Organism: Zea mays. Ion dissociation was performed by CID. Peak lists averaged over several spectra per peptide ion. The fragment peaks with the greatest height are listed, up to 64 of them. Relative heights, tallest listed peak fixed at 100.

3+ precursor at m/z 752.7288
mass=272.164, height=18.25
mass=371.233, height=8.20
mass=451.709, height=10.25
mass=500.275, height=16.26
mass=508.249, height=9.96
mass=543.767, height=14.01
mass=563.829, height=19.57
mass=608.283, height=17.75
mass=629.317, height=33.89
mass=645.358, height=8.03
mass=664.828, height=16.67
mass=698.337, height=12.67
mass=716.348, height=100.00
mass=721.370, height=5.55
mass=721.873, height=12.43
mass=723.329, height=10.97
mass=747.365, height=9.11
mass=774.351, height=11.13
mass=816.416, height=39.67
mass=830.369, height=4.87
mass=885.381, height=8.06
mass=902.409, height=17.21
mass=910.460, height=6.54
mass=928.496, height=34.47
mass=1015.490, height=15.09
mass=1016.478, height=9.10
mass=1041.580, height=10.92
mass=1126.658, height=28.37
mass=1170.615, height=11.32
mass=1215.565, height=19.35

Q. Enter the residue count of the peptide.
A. Peptide length = 21 residues.

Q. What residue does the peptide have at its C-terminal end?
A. Arginine (R).

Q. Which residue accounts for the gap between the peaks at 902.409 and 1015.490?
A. Measured gap 113.081 versus residue mass 113.084: a match to leucine or isoleucine (L/I).

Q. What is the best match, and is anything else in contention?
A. {"SIANSTAEQLAELLVSEEVPR": "99%"}

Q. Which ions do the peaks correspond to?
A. [(371.233, "y3+"), (500.275, "y4+"), (629.317, "y5+"), (698.337, "y6-H2O+"), (716.348, "y6+"), (774.351, "b8+"), (885.381, "b9-NH3+"), (902.409, "b9+"), (928.496, "y8+"), (1015.490, "b10+"), (1016.478, "b10+ iso1"), (1041.580, "y9+"), (1170.615, "y10+"), (1215.565, "b12+")]

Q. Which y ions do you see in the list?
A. y3, y4, y5, y6, y8, y9 and y10.